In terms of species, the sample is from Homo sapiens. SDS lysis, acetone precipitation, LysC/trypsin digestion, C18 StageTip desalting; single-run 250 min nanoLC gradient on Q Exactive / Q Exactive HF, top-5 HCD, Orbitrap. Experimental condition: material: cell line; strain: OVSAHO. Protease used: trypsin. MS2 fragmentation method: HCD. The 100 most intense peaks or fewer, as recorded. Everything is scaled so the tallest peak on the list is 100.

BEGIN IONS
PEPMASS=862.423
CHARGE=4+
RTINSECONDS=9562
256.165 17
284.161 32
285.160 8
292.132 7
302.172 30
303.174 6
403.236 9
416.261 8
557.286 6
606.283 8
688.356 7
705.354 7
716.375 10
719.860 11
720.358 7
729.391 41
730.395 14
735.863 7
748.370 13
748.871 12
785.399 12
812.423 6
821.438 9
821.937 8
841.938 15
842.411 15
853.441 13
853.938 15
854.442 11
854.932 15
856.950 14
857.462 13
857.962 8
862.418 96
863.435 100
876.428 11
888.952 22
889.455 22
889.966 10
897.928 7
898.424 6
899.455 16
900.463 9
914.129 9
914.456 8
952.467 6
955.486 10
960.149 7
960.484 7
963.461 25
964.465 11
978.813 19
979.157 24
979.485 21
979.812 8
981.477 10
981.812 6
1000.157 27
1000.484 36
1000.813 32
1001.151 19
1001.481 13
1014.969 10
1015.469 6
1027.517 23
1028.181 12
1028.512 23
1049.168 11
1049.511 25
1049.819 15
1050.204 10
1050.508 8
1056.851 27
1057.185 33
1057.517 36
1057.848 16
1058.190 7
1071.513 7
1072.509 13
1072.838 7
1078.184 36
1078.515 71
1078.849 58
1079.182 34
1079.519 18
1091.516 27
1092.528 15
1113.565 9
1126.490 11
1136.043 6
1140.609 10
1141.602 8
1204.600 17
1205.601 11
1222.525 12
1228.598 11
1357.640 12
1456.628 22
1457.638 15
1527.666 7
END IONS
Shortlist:
#1 TLSFGSDLNYATREDAPIGPHLQSM[Oxidation]PSEQIR, very high
Mods: oxidation on M25
Molecular formula: C148H232N42O51S
Explained intensity: 55%
From protein: Eukaryotic translation initiation factor 3 subunit A (EIF3A, Q14152)
Residues: 490-520
Taxon: Homo sapiens
Peaks accounted for: 284.161 -> b3-H2O; 302.172 -> b3; 303.174 -> b3 isotope; 416.261 -> y3; 716.375 -> y13-CH4SO++; 719.860 -> y12++; 720.358 -> y12++ isotope; 729.391 -> y6; 730.395 -> y6 isotope; 748.370 -> y13++; 748.871 -> y13++ isotope; 812.423 -> y7-CH4SO; 821.438 -> y15-CH4SO++; 821.937 -> y15-CH4SO++ isotope; 853.441 -> y15++; 853.938 -> y15++ isotope; 854.442 -> y15++ 2nd isotope; 862.418 -> precursor++++; 876.428 -> y7; 888.952 -> y16++; 889.455 -> y16++ isotope; 899.455 -> y8-CH4SO; 900.463 -> y8-CH4SO isotope; 963.461 -> y8; 964.465 -> y8 isotope; 1000.157 -> y27+++; 1000.484 -> y27+++ isotope; 1000.813 -> y27+++ 2nd isotope; 1001.151 -> y27+++ 3rd isotope; 1027.517 -> y9-CH4SO; 1028.512 -> y9-CH4SO isotope; 1049.168 -> y28+++; 1049.511 -> y28+++ isotope; 1078.184 -> y29+++; 1078.515 -> y29+++ isotope; 1078.849 -> y29+++ 2nd isotope; 1079.182 -> y29+++ 3rd isotope; 1091.516 -> y9; 1092.528 -> y9 isotope; 1140.609 -> y10-CH4SO; 1141.602 -> y10-CH4SO isotope; 1204.600 -> y10; 1205.601 -> y10 isotope